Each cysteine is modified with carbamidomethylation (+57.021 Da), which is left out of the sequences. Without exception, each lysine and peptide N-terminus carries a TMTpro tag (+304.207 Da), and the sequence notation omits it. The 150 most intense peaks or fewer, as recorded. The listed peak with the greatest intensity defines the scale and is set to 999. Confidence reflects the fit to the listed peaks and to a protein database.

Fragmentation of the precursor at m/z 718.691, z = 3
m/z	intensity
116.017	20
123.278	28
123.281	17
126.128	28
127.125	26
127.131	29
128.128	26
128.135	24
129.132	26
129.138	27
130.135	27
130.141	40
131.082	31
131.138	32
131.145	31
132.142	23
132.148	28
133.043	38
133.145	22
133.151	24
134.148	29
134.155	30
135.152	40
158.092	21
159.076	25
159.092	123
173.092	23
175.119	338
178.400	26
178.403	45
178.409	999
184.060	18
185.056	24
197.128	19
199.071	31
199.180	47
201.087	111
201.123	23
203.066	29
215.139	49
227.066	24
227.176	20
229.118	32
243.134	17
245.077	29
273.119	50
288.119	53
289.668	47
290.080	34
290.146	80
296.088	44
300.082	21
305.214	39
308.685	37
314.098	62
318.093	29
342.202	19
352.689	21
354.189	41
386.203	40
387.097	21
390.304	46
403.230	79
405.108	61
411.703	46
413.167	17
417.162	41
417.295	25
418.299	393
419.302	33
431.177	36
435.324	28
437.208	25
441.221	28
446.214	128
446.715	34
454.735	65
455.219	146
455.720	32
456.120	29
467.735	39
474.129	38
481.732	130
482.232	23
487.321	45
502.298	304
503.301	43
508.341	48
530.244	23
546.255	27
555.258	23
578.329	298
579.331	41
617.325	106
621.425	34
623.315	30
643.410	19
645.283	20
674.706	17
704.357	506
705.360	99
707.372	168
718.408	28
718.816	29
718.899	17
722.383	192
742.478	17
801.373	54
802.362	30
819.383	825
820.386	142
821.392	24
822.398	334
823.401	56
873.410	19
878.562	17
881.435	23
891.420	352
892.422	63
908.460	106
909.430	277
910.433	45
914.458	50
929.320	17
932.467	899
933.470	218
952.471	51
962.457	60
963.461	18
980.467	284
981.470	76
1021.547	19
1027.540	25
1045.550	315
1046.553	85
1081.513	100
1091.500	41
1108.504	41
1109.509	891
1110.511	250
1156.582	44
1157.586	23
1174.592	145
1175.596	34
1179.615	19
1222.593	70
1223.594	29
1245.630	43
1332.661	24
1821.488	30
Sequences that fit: {"ICEDSAEILDSDVLDR": "confident"}
Mods: only the fixed ones
Chemical formula: C83[13C]7H149N21[15N]2O35S
Cleavages seen: 15 of 15
Organism: Homo sapiens
Stretches of unproven order: none
Identified fragments:
  126.128 tag reporter
  127.125 tag reporter
  127.131 tag reporter
  128.128 tag reporter
  128.135 tag reporter
  129.132 tag reporter
  129.138 tag reporter
  130.135 tag reporter
  130.141 tag reporter
  131.082 int(SA-CO)
  131.138 tag reporter
  131.145 tag reporter
  132.142 tag reporter
  132.148 tag reporter
  133.043 imm C(cam)
  133.145 tag reporter
  133.151 tag reporter
  134.148 tag reporter
  134.155 tag reporter
  135.152 tag reporter
  158.092 y1-NH3
  159.076 int(SA)
  173.092 int(AE-CO)
  175.119 y1
  185.056 int(DS-H2O)
  199.180 int(IL-CO)
  201.087 int(AE)
  201.123 int(LD-CO)
  203.066 int(DS)
  215.139 int(EI-CO)
  227.066 int(ED-H2O)
  227.176 int(IL)
  229.118 int(LD)
  243.134 int(EI)
  245.077 int(ED)
  273.119 y2-NH3
  288.119 int(SAE)
  290.080 int(CE)
  290.146 y2
  300.082 int(DSD-H2O)
  305.214 intact tag
  318.093 int(DSD)
  342.202 int(ILD)
  386.203 y3-NH3
  387.097 int(CED-H2O)
  390.304 a1
  403.230 y3
  405.108 int(CED)
  417.162 int(DSDV)
  418.299 b1
  419.302 b1 M+1
  431.177 int(LDSD)
  502.298 y4
  503.301 y4 M+1
  578.329 b2
  579.331 b2 M+1
  617.325 y5
  623.315 y11²⁺
  704.357 y6
  705.360 y6 M+1
  707.372 b3
  801.373 y7-H2O
  802.362 y7-NH3
  819.383 y7
  820.386 y7 M+1
  821.392 y7 M+2
  822.398 b4
  823.401 b4 M+1
  881.435 a5
  891.420 b5-H2O
  892.422 b5-H2O M+1
  909.430 b5
  910.433 b5 M+1
  914.458 y8-H2O
  932.467 y8
  933.470 y8 M+1
  952.471 a6
  962.457 b6-H2O
  963.461 b6-H2O M+1
  980.467 b6
  981.470 b6 M+1
  1027.540 y9-H2O
  1045.550 y9
  1046.553 y9 M+1
  1081.513 a7
  1091.500 b7-H2O
  1109.509 b7
  1110.511 b7 M+1
  1156.582 y10-H2O
  1157.586 y10-H2O M+1
  1174.592 y10
  1175.596 y10 M+1
  1222.593 b8
  1223.594 b8 M+1
  1245.630 y11
  1332.661 y12

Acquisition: The biological source of the sample is Homo sapiens. The digesting enzyme was trypsin. The instrument was Orbitrap Fusion Lumos, and the fragmentation method was HCD.